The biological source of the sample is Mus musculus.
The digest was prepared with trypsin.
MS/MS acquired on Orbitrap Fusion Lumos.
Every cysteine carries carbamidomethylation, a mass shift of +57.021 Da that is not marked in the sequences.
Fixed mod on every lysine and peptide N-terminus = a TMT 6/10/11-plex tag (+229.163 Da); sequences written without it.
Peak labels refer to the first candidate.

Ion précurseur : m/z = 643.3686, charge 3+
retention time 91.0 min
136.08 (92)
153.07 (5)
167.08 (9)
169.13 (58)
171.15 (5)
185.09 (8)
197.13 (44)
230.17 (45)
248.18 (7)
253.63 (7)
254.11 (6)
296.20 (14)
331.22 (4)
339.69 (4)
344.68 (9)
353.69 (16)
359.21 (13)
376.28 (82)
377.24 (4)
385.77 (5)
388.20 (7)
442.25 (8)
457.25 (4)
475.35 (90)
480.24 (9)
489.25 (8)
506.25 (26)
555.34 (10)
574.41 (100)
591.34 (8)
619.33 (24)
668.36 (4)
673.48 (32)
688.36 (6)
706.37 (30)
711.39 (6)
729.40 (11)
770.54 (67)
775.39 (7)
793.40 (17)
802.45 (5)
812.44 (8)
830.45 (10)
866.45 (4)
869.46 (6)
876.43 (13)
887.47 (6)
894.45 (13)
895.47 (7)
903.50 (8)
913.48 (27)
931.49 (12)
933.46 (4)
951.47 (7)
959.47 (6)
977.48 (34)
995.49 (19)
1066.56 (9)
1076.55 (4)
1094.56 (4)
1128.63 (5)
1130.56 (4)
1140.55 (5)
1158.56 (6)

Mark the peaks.
376.28 [y1], 475.35 [y2], 574.41 [y3], 673.48 [y4], 770.54 [y5], 385.77 [y5^2], 359.21 [b1], 506.25 [b2], 619.33 [b3], 706.37 [b4], 793.40 [b5], 894.45 [b6], 995.49 [b7], 1158.56 [b8], 442.25 [b2-CH4SO], 555.34 [b3-CH4SO], 688.36 [b4-H2O], 729.40 [b5-CH4SO], 775.39 [b5-H2O], 830.45 [b6-CH4SO], 876.43 [b6-H2O], 931.49 [b7-CH4SO], 977.48 [b7-H2O], 1094.56 [b8-CH4SO], 1140.55 [b8-H2O], 331.22 [a1], 591.34 [a3], 866.45 [a6], 1130.56 [a8], 169.13 [int(PV-CO)], 197.13 [int(PV)], 296.20 [int(PVV)], 136.08 [Y immonium], 230.17 [cleaved tag]

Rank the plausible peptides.
EM(ox)LSSTTYPVVVK - 99%

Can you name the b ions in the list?
b1, b2, b3, b4, b5, b6, b7 and b8.

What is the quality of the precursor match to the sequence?
Calculated m/z: 643.3653; error: +5.1 ppm.